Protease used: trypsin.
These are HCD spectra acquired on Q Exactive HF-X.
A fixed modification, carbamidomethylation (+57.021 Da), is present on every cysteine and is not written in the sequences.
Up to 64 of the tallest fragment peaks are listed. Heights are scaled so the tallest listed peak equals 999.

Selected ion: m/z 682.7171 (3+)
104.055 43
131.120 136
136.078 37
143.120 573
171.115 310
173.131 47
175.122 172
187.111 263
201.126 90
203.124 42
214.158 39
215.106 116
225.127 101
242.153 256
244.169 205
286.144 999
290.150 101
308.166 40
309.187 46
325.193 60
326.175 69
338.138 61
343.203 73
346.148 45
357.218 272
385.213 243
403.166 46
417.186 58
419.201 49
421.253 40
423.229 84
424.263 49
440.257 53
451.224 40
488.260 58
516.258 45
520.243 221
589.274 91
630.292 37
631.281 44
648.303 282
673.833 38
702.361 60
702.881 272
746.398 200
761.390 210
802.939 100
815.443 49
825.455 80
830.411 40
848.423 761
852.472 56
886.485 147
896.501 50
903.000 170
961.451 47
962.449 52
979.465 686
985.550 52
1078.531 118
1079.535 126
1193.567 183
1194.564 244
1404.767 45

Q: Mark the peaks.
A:
y(1): 175.12
a(2): 214.16
b(2)-NH3: 225.13
b(2): 242.15
b(3)-H2O: 325.19
b(3)-NH3: 326.18
b(3): 343.20
b(4)-H2O: 424.26
y(5): 589.27
y(6): 702.36
y(13)²⁺: 702.88
y(14)²⁺: 746.40
y(15)²⁺: 802.94
y(7): 815.44
y(16)²⁺: 852.47
y(8): 886.49
y(17)²⁺: 903.00
y(9): 985.55
y(13): 1404.77

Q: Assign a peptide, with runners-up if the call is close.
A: LQTVISPGQHVALLGENNR (secure)
Likely also present: GIDVMSLQTEDR (2+), giving b(2) 171.12, b(3) 286.14, y(2) 290.15, b(4) 385.21, b(5) 516.26, y(4) 520.24, y(5) 648.30, y(6) 761.39, y(7) 848.42, y(8) 979.47, y(9) 1078.53, y(10) 1193.57